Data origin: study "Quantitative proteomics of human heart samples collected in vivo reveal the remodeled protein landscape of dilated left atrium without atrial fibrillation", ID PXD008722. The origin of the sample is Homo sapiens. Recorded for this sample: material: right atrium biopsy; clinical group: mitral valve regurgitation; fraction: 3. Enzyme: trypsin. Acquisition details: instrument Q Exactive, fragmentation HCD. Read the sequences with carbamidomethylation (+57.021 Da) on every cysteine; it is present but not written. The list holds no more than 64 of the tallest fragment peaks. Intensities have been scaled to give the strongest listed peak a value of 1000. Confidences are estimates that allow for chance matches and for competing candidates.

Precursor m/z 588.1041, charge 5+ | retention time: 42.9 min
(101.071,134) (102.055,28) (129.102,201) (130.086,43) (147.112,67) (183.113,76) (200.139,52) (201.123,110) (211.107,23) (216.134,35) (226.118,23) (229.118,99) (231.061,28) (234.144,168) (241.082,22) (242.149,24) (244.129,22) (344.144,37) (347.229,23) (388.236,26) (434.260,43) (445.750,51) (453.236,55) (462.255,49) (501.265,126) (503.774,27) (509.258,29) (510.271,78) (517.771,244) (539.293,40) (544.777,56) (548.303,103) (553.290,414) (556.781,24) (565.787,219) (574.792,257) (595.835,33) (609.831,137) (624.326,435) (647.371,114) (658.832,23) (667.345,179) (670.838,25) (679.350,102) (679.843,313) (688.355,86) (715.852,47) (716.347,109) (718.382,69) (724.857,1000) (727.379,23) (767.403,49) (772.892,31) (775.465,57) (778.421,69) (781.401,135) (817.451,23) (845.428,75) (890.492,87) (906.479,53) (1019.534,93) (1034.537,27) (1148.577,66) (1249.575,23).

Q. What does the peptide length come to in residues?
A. Length: 26 residues.

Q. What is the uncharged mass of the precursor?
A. Taking the proton mass 1.00728 off the m/z and then multiplying by 5 gives 2935.484 Da.

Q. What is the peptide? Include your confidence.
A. KALQEAHQQALDDLQVEEDKVNSLSK, probability 99%

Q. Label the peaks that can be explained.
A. y1 147.112 | y2 234.144 | y3 347.229 | y4 434.260 | y5 548.303 | y6 647.371 | y7 775.465 | y7²⁺ 388.236 | y8 890.492 | y8²⁺ 445.750 | y9 1019.534 | y9²⁺ 510.271 | y10 1148.577 | y10²⁺ 574.792 | y11²⁺ 624.326 | y12²⁺ 688.355 | b2 200.139 | b7 778.421 | b8 906.479 | b9 1034.537 | b9²⁺ 517.771 | b10²⁺ 553.290 | b11²⁺ 609.831 | b12²⁺ 667.345 | b13²⁺ 724.857 | b14²⁺ 781.401 | b15²⁺ 845.428 | y1-H2O 129.102 | y1-NH3 130.086 | y2-H2O 216.134 | y9-H2O²⁺ 501.265 | y10-H2O²⁺ 565.787 | y12-H2O²⁺ 679.350 | y12-NH3²⁺ 679.843 | b2-NH3 183.113 | b9-NH3²⁺ 509.258 | b10-NH3²⁺ 544.777 | b12-NH3²⁺ 658.832 | b13-H2O²⁺ 715.852 | b13-NH3²⁺ 716.347 | b14-NH3²⁺ 772.892 | internal-SL 201.123 | internal-LD 229.118 | internal-DD 231.061 | internal-LQ 242.149 | internal-DK 244.129 | internal-LDD 344.144 | imm(Q) 101.071 | imm(E) 102.055

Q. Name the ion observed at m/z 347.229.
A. m/z 347.229 is assigned as y3, that is, the last 3 residues (LSK), charge 1+.

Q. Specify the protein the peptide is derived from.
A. Myosin-6 (MYH6, P13533), residues 999 to 1024.

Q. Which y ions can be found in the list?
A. y1, y2, y3, y4, y5, y6, y7, y8, y9, y10, y11 and y12.

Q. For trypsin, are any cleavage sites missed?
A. 2; cleavage was missed after K1 and K20.